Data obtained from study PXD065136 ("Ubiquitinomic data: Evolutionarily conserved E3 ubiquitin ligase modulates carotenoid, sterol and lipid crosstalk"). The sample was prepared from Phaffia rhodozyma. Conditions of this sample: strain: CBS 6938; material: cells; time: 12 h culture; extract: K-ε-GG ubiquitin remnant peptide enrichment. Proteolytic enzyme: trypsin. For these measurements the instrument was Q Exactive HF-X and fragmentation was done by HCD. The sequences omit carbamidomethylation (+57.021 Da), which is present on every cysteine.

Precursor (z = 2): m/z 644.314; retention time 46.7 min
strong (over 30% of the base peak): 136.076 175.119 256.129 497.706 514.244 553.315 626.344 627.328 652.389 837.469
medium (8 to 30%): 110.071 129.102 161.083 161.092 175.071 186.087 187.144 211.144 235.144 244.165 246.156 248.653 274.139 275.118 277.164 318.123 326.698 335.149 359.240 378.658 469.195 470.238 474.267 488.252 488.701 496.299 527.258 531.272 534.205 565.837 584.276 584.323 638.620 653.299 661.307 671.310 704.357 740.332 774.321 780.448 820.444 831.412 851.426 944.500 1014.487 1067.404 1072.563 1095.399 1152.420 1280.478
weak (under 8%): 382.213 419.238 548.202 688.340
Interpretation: SSVYFTEAAANK
Posterior probability: 90%
Modifications: none
Formula: C57H86N14O20
Monoisotopic mass: 1286.6143 Da
Share of listed intensity explained: 16%
Bonds covered: 5 of 11
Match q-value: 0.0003
Protein: Tubulin beta chain (A0A0F7SGW2)
Organism: Phaffia rhodozyma
Neutral mass: 1286.613 Da
Residues the ladder does not order: T6-E7, A8-K12
Annotation: {"129.102": "y1-18", "136.076": "imm(Y)", "175.071": "b2", "256.129": "b3-18", "274.139": "b3", "474.267": "y5", "584.276": "b5", "704.357": "y7", "851.426": "y8", "1014.487": "y9"}